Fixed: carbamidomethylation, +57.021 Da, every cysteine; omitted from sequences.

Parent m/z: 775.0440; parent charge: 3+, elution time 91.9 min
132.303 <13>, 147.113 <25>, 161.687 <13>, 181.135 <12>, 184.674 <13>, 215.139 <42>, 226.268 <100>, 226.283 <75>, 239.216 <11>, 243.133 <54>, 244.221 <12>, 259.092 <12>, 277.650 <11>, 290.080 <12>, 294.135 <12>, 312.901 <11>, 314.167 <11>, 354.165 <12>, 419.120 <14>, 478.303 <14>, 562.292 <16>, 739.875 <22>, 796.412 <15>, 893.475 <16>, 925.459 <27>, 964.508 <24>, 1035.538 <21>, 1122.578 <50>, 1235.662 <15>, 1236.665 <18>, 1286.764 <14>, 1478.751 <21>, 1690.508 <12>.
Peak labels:
- y1 +K, 147.113
- y4 +FAL, 478.303
- y8, 893.475
- y9 +A, 964.508
- y10 +A, 1035.538
- y11 +S, 1122.578
- y12 +I, 1235.662
- y15 +GDA, 1478.751
- y15++, 739.875
- y16++ +L, 796.412
- y18++ +EE, 925.459
- b2 +LE, 243.133
- b3 +A, 314.167
- a2, 215.139
- internal EE, 259.092
- internal CE, 290.080
- internal CEE, 419.120
- y12 M+1, 1236.665
Putative IDs:
  LEACEELGDAISAAGDKDFALK [very high, 99%]
Elemental formula: C99H159N25O37S | Calculated monoisotopic mass: 2322.1049 Da | Mass error: +2.2 ppm | Backbone bonds with an ion: 12 of 21 | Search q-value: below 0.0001 | Order taken from the database: L1-E2, G8-A10, G15-D18, F19-L21

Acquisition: Organisms in this study: Synechocystis sp. PCC 6803 and Chlamydomonas reinhardtii. Experimental condition: extract: co-immunoprecipitation eluate, in-gel trypsin digest. The sample was digested using trypsin. Tandem mass spectra were obtained by HCD.